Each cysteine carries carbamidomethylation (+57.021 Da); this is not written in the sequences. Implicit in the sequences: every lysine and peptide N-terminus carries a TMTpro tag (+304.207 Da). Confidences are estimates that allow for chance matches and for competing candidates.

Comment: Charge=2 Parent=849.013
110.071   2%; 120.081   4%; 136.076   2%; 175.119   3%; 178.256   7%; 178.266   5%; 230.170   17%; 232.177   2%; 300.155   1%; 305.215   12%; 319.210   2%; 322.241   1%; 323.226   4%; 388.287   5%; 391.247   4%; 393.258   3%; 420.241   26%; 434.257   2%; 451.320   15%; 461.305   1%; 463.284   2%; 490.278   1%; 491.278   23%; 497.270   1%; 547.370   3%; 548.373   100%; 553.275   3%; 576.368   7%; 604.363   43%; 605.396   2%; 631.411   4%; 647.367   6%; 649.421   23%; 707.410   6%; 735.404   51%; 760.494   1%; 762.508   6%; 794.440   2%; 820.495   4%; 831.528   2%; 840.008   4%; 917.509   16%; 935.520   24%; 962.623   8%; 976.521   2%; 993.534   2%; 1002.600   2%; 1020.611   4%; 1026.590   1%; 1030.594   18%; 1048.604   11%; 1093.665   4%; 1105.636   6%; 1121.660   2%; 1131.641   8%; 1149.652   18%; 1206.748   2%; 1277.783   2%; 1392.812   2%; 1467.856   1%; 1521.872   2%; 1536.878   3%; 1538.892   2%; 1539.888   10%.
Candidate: DALMISLTPK (prob. 0.99)
Explained intensity: 78%
Cleavages seen: 8 of 9
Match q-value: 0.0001
Neutral mass: 1696.011 Da
Stretches of unproven order: I5-S6
Explained peaks:
| m/z | ion |
|---|---|
| 548.373 | y2 |
| 735.404 | b4 |
| 604.363 | b3 |
| 420.241 | b1 |
| 935.520 | b6 |
| 649.421 | y3 |
| 491.278 | b2 |
| 1149.652 | b8 |
| 1030.594 | b7-H2O |
| 917.509 | b6-H2O |
| 451.320 | y1 |
| 305.215 | intact tag |
| 1048.604 | b7 |
| 962.623 | y6 |
| 1131.641 | b8-H2O |
| 576.368 | a3 |
| 707.410 | a4 |
| 762.508 | y4 |
| 1093.665 | y7 |
| 631.411 | y3-H2O |
| 1020.611 | a7 |
| 840.008 | prec-H2O++ |
| 831.528 | y5-H2O |
| 1121.660 | a8 |
| 1277.783 | y9 |
| 463.284 | a2 |
| 1206.748 | y8 |

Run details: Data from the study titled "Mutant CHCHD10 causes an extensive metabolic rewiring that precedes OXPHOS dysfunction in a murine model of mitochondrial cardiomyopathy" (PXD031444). Material from Mus musculus was analysed. Conditions of this sample: material: heart. Proteolytic enzyme: trypsin. Acquisition details: instrument Orbitrap Fusion Lumos, fragmentation HCD.